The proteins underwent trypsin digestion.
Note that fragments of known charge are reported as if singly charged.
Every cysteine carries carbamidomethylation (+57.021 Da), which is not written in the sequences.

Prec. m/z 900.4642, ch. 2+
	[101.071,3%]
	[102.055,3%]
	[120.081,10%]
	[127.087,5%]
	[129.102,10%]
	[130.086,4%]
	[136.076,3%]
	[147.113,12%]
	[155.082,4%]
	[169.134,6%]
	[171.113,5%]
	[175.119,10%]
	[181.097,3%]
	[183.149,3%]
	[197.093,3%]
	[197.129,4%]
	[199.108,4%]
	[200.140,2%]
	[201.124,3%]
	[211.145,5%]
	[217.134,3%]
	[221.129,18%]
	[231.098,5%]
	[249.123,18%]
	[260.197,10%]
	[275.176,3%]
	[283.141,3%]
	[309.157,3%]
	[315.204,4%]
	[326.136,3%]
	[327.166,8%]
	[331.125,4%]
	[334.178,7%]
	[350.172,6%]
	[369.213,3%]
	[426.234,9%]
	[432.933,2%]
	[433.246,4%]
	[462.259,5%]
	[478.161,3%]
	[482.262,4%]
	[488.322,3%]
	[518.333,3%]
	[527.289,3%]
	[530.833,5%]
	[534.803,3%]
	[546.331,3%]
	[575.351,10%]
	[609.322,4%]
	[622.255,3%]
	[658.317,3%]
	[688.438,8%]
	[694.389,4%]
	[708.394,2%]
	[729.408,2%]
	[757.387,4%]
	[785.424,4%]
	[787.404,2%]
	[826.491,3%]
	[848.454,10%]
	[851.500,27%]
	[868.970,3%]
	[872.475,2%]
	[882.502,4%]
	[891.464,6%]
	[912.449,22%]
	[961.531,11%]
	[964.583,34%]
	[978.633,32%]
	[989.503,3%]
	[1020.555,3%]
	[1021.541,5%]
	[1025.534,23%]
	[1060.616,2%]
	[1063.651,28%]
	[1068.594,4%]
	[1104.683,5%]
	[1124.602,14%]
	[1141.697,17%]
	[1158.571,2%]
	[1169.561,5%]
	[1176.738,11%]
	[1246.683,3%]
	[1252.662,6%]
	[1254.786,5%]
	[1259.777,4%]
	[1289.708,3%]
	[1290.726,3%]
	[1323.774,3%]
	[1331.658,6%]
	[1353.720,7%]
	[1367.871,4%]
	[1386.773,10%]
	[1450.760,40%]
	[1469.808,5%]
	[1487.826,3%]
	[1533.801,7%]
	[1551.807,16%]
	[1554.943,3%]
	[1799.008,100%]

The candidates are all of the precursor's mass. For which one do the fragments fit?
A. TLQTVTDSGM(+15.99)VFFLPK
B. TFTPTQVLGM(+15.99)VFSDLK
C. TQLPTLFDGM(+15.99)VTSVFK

TFTPTQVLGM(+15.99)VFSDLK (B).

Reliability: almost certain, 99%
Annotation:
- 101.071: immonium Q
- 120.081: immonium F
- 129.102: y(1)-H2O
- 130.086: y(1)-NH3
- 147.113: y(1)
- 221.129: a(2)
- 249.123: b(2)
- 260.197: y(2)
- 309.157: PTQ-H2O internal
- 327.166: PTQ internal
- 334.178: VFS internal
- 350.172: b(3)
- 426.234: PTQV internal
- 462.259: y(4)
- 609.322: y(5)
- 658.317: b(6)-H2O
- 708.394: y(6)
- 757.387: b(7)-H2O
- 848.454: y(8)-CH4SO
- 891.464: precursor-H2O++
- 912.449: y(8)
- 961.531: y(9)-CH4SO
- 1025.534: y(9)
- 1124.602: y(10)
- 1252.662: y(11)
- 1289.708: y(12)-CH4SO
- 1353.720: y(12)
- 1450.760: y(13)
- 1533.801: y(14)-H2O
- 1551.807: y(14)